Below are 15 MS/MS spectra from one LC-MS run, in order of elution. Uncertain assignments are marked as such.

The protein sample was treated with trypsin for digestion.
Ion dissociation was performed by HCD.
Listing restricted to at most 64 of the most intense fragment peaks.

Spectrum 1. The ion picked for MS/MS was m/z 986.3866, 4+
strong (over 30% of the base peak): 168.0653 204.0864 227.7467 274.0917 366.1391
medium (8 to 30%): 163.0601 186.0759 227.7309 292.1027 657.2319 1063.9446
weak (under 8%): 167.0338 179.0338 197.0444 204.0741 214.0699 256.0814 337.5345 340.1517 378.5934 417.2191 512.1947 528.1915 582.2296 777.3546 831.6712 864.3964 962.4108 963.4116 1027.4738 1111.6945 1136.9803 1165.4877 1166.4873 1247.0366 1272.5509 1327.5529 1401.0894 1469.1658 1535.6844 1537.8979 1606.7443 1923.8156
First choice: N(HexNAc3Hex6Fuc1NeuAc1)ASSEYSGTYSC(cam)TVQNR, probability 90%
Backbone bonds with an ion: 5 of 16
Stretches of unproven order: N1-Y6, S7-T9, C12-V14, Q15-R17
Annotation:
168.0653,ox HexNAc-2H2O
186.0759,ox HexNAc-H2O
204.0864,ox HexNAc
274.0917,ox NeuAc-H2O
292.1027,ox NeuAc
366.1391,ox HexHexNAc
417.2191,y3+
512.1947,ox HexHexNAcFuc
528.1915,ox Hex2HexNAc
657.2319,ox HexHexNAcNeuAc
777.3546,y6+
864.3964,y7+
962.4108,Y0++
1027.4738,y8+
1063.9446,Y1++
1136.9803,Y1+Fuc++
1165.4877,Y2++
1272.5509,y11+
1327.5529,Y4++
1923.8156,Y0+

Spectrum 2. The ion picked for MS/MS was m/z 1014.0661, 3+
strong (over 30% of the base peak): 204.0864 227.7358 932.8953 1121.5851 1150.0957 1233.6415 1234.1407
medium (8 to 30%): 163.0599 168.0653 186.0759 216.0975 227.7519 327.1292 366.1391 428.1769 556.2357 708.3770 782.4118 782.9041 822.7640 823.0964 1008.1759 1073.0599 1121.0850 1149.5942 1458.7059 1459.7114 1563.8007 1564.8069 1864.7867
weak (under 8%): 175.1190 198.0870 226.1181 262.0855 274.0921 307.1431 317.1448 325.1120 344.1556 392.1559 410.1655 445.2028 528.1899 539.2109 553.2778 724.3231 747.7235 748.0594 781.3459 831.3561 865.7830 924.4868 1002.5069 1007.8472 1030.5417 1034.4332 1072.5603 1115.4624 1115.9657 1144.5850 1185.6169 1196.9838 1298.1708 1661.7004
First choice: TC(cam)VSN(HexNAc2Hex6)C(cam)TASQFVC(cam)K, probability 90%
Backbone bonds with an ion: 3 of 13
Stretches of unproven order: T1-C2, V3-Q10, F11-V12, C13-K14
Annotation:
168.0653,ox HexNAc-2H2O
186.0759,ox HexNAc-H2O
204.0864,ox HexNAc
262.0855,b2+
307.1431,y2+
366.1391,ox HexHexNAc
528.1899,ox Hex2HexNAc
553.2778,y4+
831.3561,Y0++
932.8953,Y1++
1034.4332,Y2++
1115.4624,Y3++
1115.9657,Y3++ 13C
1661.7004,Y0+
1864.7867,Y1+

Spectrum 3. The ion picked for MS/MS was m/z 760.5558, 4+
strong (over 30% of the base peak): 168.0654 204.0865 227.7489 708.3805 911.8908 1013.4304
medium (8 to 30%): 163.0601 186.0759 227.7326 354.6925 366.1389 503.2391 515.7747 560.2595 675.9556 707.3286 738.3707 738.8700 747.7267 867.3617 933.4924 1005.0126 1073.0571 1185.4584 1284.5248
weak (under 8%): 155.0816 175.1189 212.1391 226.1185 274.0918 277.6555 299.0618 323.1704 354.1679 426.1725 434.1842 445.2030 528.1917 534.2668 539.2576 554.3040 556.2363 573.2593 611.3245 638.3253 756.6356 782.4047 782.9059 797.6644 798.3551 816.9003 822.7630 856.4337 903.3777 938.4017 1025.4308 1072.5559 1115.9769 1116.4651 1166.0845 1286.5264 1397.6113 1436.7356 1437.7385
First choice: N(HexNAc2Hex5)SSHLVC(cam)SAC(cam)FGPC(cam)AR, probability 90%
Backbone bonds with an ion: 10 of 15
Stretches of unproven order: N1-H4, P13-A15
Annotation:
155.0816,internal GP
168.0654,ox HexNAc-2H2O
175.1189,y1+
186.0759,ox HexNAc-H2O
204.0865,ox HexNAc
354.1679,y6++
366.1389,ox HexHexNAc
426.1725,b4+
434.1842,y7++
503.2391,y4+
528.1917,ox Hex2HexNAc
539.2576,b5+
560.2595,y5+
638.3253,b6+
675.9556,Y1+++
707.3286,y6+
797.6644,Y3+++
798.3551,b7+
867.3617,y7+
911.8908,Y0++
938.4017,y8+
1013.4304,Y1++
1025.4308,y9+
1116.4651,b10+
1185.4584,y10+
1284.5248,y11+
1397.6113,y12+

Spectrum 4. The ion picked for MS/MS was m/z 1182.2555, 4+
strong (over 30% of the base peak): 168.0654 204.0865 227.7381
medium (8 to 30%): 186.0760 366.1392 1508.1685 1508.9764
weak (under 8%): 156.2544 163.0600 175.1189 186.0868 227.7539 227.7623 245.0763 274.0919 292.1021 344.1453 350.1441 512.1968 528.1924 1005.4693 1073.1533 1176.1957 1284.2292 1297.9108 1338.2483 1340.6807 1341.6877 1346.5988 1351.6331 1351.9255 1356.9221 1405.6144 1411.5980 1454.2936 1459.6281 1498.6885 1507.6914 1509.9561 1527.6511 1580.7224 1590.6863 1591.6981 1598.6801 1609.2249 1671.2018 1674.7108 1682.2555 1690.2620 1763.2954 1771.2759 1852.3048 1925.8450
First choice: EDVVFTC(cam)QVEHDSQPAITENHTVR carrying about 1915 Da of N-glycan of unsettled composition, probability 90%
Annotation:
168.0654,ox HexNAc-2H2O
175.1189,y1+
186.0760,ox HexNAc-H2O
204.0865,ox HexNAc
245.0763,b2+
344.1453,b3+
366.1392,ox HexHexNAc
512.1968,ox HexHexNAcFuc
528.1924,ox Hex2HexNAc
1005.4693,Y1+++
1073.1533,Y2+++
1459.6281,b12+
1507.6914,Y1++
1580.7224,Y1+Fuc++
1609.2249,Y2++
1674.7108,b14+
1682.2555,Y2+Fuc++
1690.2620,Y3++
1771.2759,Y4++
1852.3048,Y5++

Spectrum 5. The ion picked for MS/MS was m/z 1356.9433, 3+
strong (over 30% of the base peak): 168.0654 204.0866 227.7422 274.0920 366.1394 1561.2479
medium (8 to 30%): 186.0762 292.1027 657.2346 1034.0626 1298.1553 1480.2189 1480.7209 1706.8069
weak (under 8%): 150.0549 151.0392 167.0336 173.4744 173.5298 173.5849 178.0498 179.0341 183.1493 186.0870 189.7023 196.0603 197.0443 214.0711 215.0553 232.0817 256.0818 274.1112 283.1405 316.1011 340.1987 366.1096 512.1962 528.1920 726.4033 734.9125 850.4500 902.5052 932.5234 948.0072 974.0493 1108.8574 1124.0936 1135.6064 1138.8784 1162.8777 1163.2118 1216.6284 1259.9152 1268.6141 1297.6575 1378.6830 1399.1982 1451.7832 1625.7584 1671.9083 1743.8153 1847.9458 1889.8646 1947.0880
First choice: GQPIPNKNLTVQVNSVR with an N-glycan of about 2205 Da, composition not settled, probability 90%
Annotation:
168.0654,ox HexNAc-2H2O
186.0762,ox HexNAc-H2O
186.0870,b2+
204.0866,ox HexNAc
274.0920,ox NeuAc-H2O
283.1405,b3+
292.1027,ox NeuAc
340.1987,internal PNK
366.1394,ox HexHexNAc
528.1920,ox Hex2HexNAc
657.2346,ox HexHexNAcNeuAc
726.4033,y13-NH3++
734.9125,y13++
902.5052,y8+
932.5234,Y0++
1034.0626,Y1++
1135.6064,Y2++
1216.6284,Y3++
1297.6575,Y4++
1298.1553,Y4++ 13C
1378.6830,Y5++
1451.7832,y13-NH3+
1671.9083,b16-H2O+

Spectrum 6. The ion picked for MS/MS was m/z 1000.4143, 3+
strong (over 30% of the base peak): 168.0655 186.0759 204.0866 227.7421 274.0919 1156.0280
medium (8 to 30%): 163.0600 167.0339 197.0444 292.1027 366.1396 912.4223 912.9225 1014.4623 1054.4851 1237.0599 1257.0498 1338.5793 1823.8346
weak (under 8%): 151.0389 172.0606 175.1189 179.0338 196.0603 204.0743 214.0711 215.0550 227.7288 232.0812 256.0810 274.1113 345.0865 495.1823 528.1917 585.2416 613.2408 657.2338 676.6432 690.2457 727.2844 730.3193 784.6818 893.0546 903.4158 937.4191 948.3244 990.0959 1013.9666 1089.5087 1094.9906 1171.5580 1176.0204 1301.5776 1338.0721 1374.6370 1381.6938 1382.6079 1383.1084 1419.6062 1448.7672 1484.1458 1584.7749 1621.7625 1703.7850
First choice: not identified

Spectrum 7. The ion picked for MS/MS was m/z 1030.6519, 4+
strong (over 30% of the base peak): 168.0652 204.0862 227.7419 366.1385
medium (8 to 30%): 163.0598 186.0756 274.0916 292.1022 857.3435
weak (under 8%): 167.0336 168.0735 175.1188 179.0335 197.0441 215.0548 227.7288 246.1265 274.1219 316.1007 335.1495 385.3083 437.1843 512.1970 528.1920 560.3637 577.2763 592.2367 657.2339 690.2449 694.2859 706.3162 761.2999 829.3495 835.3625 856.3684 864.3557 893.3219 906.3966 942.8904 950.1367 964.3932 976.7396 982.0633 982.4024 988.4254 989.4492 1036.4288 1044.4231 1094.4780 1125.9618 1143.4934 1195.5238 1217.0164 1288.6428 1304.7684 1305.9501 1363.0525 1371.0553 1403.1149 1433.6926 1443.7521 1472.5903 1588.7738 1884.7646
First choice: C(cam)LYGEAYPSC(cam)SSGNTSTAEEELC(cam)R, glycosylated (about 1378 Da of glycan, composition uncertain), probability 90%
Annotation:
168.0652,ox HexNAc-2H2O
175.1188,y1+
186.0756,ox HexNAc-H2O
204.0862,ox HexNAc
246.1265,a2+
274.1219,b2+
335.1495,y2+
366.1385,ox HexHexNAc
437.1843,b3+
528.1920,ox Hex2HexNAc
577.2763,y4+
694.2859,b6+
706.3162,y5+
829.3495,a7+
835.3625,y6+
857.3435,b7+
906.3966,y7+
942.8904,y17++
982.0633,Y1+++
982.4024,Y1+++ 13C
1094.4780,y9+
1195.5238,y10+
1371.0553,Y0++
1472.5903,Y1++
1884.7646,y17+

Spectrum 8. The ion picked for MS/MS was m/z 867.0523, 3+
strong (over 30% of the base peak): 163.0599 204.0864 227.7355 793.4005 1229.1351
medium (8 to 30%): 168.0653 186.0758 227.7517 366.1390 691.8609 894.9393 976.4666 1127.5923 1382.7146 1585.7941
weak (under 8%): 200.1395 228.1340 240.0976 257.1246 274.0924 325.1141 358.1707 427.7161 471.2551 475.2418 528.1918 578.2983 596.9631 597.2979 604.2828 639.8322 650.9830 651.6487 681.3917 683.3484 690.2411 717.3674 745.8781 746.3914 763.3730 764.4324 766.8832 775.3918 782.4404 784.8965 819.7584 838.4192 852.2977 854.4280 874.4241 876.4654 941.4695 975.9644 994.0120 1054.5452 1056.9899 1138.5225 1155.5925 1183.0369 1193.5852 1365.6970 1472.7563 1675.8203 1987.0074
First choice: N(HexNAc2Hex5)ITSIHIENWR, probability 90%
Backbone bonds with an ion: 6 of 10
Stretches of unproven order: N1-I2, S4-I5, N9-R11
Annotation:
168.0653,ox HexNAc-2H2O
186.0758,ox HexNAc-H2O
200.1395,a2+
204.0864,ox HexNAc
228.1340,b2+
366.1390,ox HexHexNAc
427.7161,y6++
475.2418,y3+
528.1918,ox Hex2HexNAc
578.2983,y9++
596.9631,Y2+++
597.2979,Y2+++ 13C
604.2828,y4+
650.9830,Y3+++
691.8609,Y0++
717.3674,y5+
793.4005,Y1++
854.4280,y6+
894.9393,Y2++
975.9644,Y3++
976.4666,Y3++ 13C
1054.5452,y8+
1056.9899,Y4++
1155.5925,y9+
1382.7146,Y0+
1585.7941,Y1+

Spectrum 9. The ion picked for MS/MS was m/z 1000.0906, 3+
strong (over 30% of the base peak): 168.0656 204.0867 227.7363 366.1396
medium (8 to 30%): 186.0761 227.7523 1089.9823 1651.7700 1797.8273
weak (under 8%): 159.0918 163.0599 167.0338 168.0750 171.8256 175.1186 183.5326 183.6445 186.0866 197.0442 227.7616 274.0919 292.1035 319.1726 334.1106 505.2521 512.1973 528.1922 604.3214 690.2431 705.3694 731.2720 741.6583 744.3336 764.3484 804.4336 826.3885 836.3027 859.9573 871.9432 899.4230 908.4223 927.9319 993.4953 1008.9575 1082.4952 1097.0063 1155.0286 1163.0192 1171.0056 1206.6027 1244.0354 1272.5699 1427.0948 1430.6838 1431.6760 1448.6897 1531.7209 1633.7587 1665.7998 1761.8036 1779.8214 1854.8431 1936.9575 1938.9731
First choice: ETWNNVTVWGSR plus an N-glycan near 1550 Da; its composition is open, probability 90%
Annotation:
159.0918,imm(W)
168.0656,ox HexNAc-2H2O
175.1186,y1+
186.0761,ox HexNAc-H2O
204.0867,ox HexNAc
319.1726,y3+
366.1396,ox HexHexNAc
505.2521,y4+
512.1973,ox HexHexNAcFuc
528.1922,ox Hex2HexNAc
604.3214,y5+
705.3694,y6+
744.3336,b6+
804.4336,y7+
826.3885,Y1++
899.4230,Y1+Fuc++
927.9319,Y2++
1008.9575,Y3++
1089.9823,Y4++
1171.0056,Y5++
1448.6897,Y0+
1651.7700,Y1+
1797.8273,Y1+Fuc+
1854.8431,Y2+

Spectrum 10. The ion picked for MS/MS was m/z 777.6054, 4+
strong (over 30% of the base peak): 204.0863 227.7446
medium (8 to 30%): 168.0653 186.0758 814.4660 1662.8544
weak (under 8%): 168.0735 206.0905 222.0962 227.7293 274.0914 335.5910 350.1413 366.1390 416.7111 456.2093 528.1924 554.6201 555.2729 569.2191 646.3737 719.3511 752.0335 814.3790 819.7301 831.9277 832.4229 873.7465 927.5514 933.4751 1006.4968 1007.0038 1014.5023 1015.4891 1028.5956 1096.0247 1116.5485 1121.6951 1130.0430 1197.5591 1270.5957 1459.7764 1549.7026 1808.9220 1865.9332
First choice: VSN(HexNAc5Hex3Fuc1)MTLPASAEVLK, probability 90%
Backbone bonds with an ion: 4 of 13
Stretches of unproven order: V1-M4, P7-A8, S9-K14
Annotation:
168.0653,ox HexNAc-2H2O
186.0758,ox HexNAc-H2O
204.0863,ox HexNAc
366.1390,ox HexHexNAc
456.2093,internal PASAE
528.1924,ox Hex2HexNAc
646.3737,y6+
814.4660,y8+
831.9277,Y1++
832.4229,Y1++ 13C
927.5514,y9+
933.4751,Y2++
1006.4968,Y2+Fuc++
1007.0038,Y2+Fuc++ 13C
1014.5023,Y3++
1028.5956,y10+
1459.7764,Y0+
1662.8544,Y1+
1808.9220,Y1+Fuc+
1865.9332,Y2+

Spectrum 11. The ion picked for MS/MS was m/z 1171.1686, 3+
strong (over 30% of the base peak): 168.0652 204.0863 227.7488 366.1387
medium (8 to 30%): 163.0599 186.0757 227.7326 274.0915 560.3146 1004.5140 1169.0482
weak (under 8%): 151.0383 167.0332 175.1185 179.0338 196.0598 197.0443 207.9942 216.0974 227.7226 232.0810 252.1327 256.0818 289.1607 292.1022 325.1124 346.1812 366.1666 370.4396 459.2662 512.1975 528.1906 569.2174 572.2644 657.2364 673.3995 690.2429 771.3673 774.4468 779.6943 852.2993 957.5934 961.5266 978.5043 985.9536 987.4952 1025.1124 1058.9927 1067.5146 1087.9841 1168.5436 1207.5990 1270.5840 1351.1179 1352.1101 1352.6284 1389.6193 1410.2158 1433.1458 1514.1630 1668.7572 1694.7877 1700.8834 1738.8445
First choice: TNVDAAAQC(cam)QNWTITLGNR carrying about 1378 Da of N-glycan of unsettled composition, probability 90%
Annotation:
168.0652,ox HexNAc-2H2O
175.1185,y1+
186.0757,ox HexNAc-H2O
204.0863,ox HexNAc
216.0974,b2+
289.1607,y2+
346.1812,y3+
366.1387,ox HexHexNAc
459.2662,y4+
528.1906,ox Hex2HexNAc
560.3146,y5+
572.2644,b6+
673.3995,y6+
771.3673,b8+
774.4468,y7+
1168.5436,Y1++
1351.1179,Y3++

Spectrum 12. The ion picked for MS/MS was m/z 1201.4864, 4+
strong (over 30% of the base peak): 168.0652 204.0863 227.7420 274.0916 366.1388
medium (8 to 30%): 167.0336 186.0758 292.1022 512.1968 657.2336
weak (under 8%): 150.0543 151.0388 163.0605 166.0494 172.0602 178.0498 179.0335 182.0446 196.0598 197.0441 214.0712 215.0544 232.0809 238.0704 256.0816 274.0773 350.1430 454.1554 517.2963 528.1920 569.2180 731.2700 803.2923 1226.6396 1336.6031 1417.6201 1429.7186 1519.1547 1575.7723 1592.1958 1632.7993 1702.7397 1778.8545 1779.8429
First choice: not identified

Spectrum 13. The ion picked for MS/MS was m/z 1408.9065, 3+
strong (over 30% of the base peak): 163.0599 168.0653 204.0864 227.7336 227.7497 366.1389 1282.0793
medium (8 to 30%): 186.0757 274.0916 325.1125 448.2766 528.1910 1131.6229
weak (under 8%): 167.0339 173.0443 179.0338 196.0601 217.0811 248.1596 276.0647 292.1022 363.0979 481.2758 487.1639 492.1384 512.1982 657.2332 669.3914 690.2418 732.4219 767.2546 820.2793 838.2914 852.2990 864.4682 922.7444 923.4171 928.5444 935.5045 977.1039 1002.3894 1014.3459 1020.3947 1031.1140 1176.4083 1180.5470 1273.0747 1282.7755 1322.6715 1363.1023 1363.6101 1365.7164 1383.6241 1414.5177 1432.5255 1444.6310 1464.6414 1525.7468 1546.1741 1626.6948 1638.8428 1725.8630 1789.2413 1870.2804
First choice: TDC(cam)DSSTASLC(cam)SFPVANVSLTK with an N-glycan of about 1865 Da, composition not settled, probability 90%
Annotation:
168.0653,ox HexNAc-2H2O
186.0757,ox HexNAc-H2O
204.0864,ox HexNAc
217.0811,b2+
248.1596,y2+
276.0647,internal DC(cam)
363.0979,internal C(cam)DS
366.1389,ox HexHexNAc
448.2766,y4+
481.2758,internal PVANV
492.1384,b4+
528.1910,ox Hex2HexNAc
732.4219,y7+
767.2546,b7+
820.2793,b8-H2O+
838.2914,b8+
922.7444,Y2+++
928.5444,y9+
1020.3947,b10-H2O+
1180.5470,Y0++
1282.0793,Y1++
1322.6715,y12+
1383.6241,Y2++
1414.5177,b13-H2O+
1432.5255,b13+
1464.6414,Y3++
1626.6948,Y5++

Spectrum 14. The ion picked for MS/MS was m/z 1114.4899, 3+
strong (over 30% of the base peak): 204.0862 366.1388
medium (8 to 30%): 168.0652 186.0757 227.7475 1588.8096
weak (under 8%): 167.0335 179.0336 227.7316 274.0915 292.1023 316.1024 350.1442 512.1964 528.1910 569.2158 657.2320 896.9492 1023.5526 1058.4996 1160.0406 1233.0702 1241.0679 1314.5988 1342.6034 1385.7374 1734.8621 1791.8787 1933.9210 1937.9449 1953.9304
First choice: unassigned

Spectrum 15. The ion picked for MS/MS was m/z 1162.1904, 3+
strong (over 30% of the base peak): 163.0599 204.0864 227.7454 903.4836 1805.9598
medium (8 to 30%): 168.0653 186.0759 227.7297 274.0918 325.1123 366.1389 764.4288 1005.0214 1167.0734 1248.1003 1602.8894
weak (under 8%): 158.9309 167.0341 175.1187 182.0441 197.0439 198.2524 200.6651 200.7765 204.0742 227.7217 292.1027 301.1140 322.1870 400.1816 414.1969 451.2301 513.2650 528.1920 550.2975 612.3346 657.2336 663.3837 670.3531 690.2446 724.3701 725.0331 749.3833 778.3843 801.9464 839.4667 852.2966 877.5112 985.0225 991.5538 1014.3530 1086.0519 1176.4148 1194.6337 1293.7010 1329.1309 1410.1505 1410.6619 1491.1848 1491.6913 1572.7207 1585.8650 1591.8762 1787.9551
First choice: VDGQLVNLTLVEFR plus an N-glycan near 1882 Da; its composition is open, probability 90%
Annotation:
168.0653,ox HexNAc-2H2O
175.1187,y1+
186.0759,ox HexNAc-H2O
204.0864,ox HexNAc
274.0918,ox NeuAc-H2O
292.1027,ox NeuAc
301.1140,internal DGQ
322.1870,y2+
366.1389,ox HexHexNAc
400.1816,b4+
414.1969,internal DGQL
451.2301,y3+
513.2650,b5+
528.1920,ox Hex2HexNAc
550.2975,y4+
612.3346,b6+
657.2336,ox HexHexNAcNeuAc
663.3837,y5+
670.3531,Y2+++
724.3701,Y3+++
764.4288,y6+
778.3843,Y4+++
801.9464,Y0++
839.4667,b8+
877.5112,y7+
903.4836,Y1++
991.5538,y8+
1005.0214,Y2++
1086.0519,Y3++
1167.0734,Y4++
1248.1003,Y5++
1602.8894,Y0+
1805.9598,Y1+